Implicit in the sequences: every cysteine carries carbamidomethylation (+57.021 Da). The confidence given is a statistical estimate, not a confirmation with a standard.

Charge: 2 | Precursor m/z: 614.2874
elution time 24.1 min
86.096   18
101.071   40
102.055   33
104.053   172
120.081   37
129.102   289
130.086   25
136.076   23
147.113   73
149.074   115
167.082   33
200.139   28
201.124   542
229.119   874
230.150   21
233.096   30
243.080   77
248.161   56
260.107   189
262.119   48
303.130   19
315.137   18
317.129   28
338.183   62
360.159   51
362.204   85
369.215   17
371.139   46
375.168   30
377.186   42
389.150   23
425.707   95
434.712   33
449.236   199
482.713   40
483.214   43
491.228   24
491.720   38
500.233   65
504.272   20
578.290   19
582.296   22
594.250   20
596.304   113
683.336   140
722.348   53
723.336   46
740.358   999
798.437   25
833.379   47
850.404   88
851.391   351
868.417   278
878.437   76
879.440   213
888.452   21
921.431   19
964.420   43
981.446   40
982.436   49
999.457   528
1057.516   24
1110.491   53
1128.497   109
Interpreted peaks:
m/z 147.113: y1 +K
m/z 248.161: y2 +T
m/z 362.204: y3 +N
m/z 449.236: y4 +S
m/z 596.304: y5 +F
m/z 683.336: y6 +S
m/z 740.358: y7 +G
m/z 868.417: y8 +Q
m/z 434.712: y8(2+)
m/z 999.457: y9 +M
m/z 500.233: y9(2+)
m/z 1128.497: y10 +E
m/z 229.119: b2 +VE
m/z 360.159: b3 +M
m/z 129.102: y1-H2O
m/z 130.086: y1-NH3
m/z 230.150: y2-H2O
m/z 578.290: y5-H2O
m/z 722.348: y7-H2O
m/z 723.336: y7-NH3
m/z 850.404: y8-H2O
m/z 851.391: y8-NH3
m/z 425.707: y8-H2O(2+)
m/z 981.446: y9-H2O
m/z 982.436: y9-NH3
m/z 491.228: y9-H2O(2+)
m/z 491.720: y9-NH3(2+)
m/z 1110.491: y10-H2O
m/z 201.124: a2
m/z 260.107: int(MQ)
m/z 303.130: int(SNT)
m/z 317.129: int(MQG)
m/z 371.139: int(EMQ-H2O)
m/z 389.150: int(EMQ)
m/z 101.071: Q immonium
m/z 102.055: E immonium
m/z 104.053: M immonium
m/z 120.081: F immonium
Sequence: VEMQGSFSNTK (99%)
PTMs: none
Formula: C51H82N14O19S
Monoisotopic mass: 1226.5601 Da
Mass error: +0.1 ppm
Cleavages seen: 10 of 10
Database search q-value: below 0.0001
Precursor neutral mass: 1226.560 Da

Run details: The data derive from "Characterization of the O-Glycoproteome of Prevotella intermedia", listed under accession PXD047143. The sample is from Prevotella intermedia ATCC 25611 = DSM 20706. Recorded for this sample: strain: ATCC 25611. The proteins were cleaved with trypsin. Spectra from Orbitrap Fusion Lumos.